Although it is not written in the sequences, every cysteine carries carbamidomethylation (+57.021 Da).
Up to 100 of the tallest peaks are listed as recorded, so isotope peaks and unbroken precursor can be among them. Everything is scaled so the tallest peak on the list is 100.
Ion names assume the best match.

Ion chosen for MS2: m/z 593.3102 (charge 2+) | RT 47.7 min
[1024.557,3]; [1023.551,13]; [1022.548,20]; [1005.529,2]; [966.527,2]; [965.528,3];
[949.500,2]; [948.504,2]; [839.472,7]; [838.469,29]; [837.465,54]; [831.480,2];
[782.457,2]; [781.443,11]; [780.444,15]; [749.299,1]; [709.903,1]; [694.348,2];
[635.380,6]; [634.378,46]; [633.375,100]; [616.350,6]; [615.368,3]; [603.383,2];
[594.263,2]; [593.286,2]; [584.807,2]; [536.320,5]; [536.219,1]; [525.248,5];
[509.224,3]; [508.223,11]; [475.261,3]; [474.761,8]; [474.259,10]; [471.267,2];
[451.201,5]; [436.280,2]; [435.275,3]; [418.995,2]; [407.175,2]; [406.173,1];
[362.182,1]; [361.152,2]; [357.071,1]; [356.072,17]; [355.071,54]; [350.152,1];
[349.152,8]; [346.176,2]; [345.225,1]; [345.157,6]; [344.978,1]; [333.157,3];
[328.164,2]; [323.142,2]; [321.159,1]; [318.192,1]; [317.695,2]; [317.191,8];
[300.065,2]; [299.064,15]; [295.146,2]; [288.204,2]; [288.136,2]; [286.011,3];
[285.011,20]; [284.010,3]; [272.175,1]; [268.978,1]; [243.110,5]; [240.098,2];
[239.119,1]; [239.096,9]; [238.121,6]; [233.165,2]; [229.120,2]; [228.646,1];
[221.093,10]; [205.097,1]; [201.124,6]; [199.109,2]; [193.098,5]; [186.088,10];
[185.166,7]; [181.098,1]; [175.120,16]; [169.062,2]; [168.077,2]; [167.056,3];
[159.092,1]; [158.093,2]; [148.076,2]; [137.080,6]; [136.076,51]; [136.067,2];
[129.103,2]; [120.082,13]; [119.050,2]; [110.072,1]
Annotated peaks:
175.120,y_1 +R
288.204,y_2 +L
435.275,y_3 +F
536.320,y_4 +T
633.375,y_5 +P
317.191,y_5^2
780.444,y_6 +F
837.465,y_7 +G
965.528,y_8 +Q
1022.548,y_9 +G
221.093,b_2 +YG
349.152,b_3 +Q
406.173,b_4 +G
158.093,y_1-NH3
615.368,y_5-H2O
616.350,y_5-NH3
948.504,y_8-NH3
474.259,y_8-H2O^2
1005.529,y_9-NH3
536.219,b_5-NH3
193.098,a_2
321.159,a_3
181.098,int(PT-H2O)
186.088,int(GQ)
199.109,int(PT)
205.097,int(GF)
243.110,int(GQG)
328.164,int(FPT-H2O)
333.157,int(QGF)
346.176,int(FPT)
120.082,F immonium
136.076,Y immonium
137.080,Y immonium+i
317.695,y_5^2+i
436.280,y_3+i
474.761,y_8-H2O^2+i
475.261,y_8-H2O^2+2i
634.378,y_5+i
635.380,y_5+2i
781.443,y_6+i
838.469,y_7+i
839.472,y_7+2i
949.500,y_8-NH3+i
966.527,y_8+i
1023.551,y_9+i
1024.557,y_9+2i
Ranked matches: {"YGQGFPTFLR": 0.99}
Mods: none | Molecular formula: C57H80N14O14 | Monoisotopic mass: 1184.5978 Da | Precursor mass error: +6.7 ppm | Share of listed intensity explained: 68% | Backbone bonds with an ion: 9 of 9 | Protein match: Dedicator of cytokinesis protein 1 (DOCK1, Q14185) | Organism: Homo sapiens | Residues the ladder does not order: none

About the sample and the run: The sample derives from Homo sapiens. The experiment used HCD for fragmentation.